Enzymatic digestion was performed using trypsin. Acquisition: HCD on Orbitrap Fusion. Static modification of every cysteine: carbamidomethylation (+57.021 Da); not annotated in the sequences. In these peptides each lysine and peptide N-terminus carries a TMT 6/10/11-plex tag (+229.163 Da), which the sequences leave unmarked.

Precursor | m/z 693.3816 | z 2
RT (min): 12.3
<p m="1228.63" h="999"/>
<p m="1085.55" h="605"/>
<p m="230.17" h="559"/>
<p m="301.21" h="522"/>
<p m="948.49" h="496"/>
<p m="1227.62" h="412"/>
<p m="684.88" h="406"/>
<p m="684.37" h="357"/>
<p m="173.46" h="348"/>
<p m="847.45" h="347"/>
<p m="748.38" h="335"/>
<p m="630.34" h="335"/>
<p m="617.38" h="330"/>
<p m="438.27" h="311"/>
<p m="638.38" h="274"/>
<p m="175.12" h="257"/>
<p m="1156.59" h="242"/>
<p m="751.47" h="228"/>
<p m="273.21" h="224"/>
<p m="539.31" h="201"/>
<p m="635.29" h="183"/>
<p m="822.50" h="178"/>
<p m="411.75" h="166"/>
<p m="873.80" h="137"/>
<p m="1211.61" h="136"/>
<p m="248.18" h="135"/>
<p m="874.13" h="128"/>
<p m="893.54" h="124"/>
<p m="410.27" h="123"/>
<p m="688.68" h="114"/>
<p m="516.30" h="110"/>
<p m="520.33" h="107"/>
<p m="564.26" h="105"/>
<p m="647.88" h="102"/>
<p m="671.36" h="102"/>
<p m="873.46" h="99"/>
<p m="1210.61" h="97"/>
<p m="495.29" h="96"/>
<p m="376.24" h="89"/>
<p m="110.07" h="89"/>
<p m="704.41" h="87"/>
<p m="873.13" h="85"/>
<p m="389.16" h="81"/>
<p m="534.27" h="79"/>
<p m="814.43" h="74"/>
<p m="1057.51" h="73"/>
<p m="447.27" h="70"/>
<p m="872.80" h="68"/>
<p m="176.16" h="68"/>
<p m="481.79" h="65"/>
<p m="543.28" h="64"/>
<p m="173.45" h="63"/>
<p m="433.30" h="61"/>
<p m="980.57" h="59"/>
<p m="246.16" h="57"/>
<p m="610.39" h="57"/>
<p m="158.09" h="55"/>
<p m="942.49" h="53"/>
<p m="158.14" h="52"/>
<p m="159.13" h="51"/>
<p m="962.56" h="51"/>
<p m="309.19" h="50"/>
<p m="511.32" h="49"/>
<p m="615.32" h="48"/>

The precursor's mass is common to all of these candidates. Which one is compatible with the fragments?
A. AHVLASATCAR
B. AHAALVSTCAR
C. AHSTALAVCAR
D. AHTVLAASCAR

Option D, AHTVLAASCAR.

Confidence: 0.99
Peaks accounted for:
1085.55 → y10+
230.17 → whole tag
301.21 → b1+
948.49 → y9+
684.88 → parent-H2O++ isotope
684.37 → parent-H2O++
847.45 → y8+
748.38 → y7+
438.27 → b2+
638.38 → b4+
175.12 → y1+
751.47 → b5+
273.21 → a1+
539.31 → b3+
635.29 → y6+
822.50 → b6+
411.75 → b6++
893.54 → b7+
410.27 → a2+
564.26 → y5+
376.24 → b5++
110.07 → Imm-H
389.16 → y3-NH3+
534.27 → y10-H2O++
447.27 → b7++
481.79 → b8-H2O++
543.28 → y10++
980.57 → b8+
246.16 → y2+
610.39 → a4+
158.09 → y1-NH3+
962.56 → b8-H2O+
511.32 → a3+